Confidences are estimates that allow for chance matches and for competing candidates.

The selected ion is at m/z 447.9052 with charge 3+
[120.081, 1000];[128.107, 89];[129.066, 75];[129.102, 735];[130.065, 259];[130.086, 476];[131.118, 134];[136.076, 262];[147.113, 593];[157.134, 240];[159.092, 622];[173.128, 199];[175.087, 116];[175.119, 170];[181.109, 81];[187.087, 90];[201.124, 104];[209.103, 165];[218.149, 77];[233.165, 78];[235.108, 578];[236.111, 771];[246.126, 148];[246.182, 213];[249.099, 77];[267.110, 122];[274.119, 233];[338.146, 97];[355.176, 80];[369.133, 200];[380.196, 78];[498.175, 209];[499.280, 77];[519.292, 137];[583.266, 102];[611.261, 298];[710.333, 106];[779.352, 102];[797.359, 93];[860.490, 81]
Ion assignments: y1-H2O at 129.102; y1-NH3 at 130.086; y1 at 147.113; immonium W at 159.092; a2 at 246.126; y2 at 246.182; b2 at 274.119; int. AHE at 338.146; int. C(+57.02)AH at 369.133; int. HEL at 380.196; int. C(+57.02)AHE at 498.175; y8++ at 499.280; y4 at 519.292; a5 at 583.266; b5 at 611.261; y7 at 860.490
Proposed sequence: LC(+57.02)AHELVSWVK (prob. 0.99)
Intensity explained: 46%
Backbone bonds with an ion: 7 of 10
Observed mass: 1340.694 Da

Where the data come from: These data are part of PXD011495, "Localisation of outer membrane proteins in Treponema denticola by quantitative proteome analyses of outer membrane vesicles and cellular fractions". Species sampled: Treponema denticola ATCC 35405. Conditions of this sample: strain: ATCC 35405. Proteins were proteolysed with trypsin. Mass spectrometer: Q Exactive.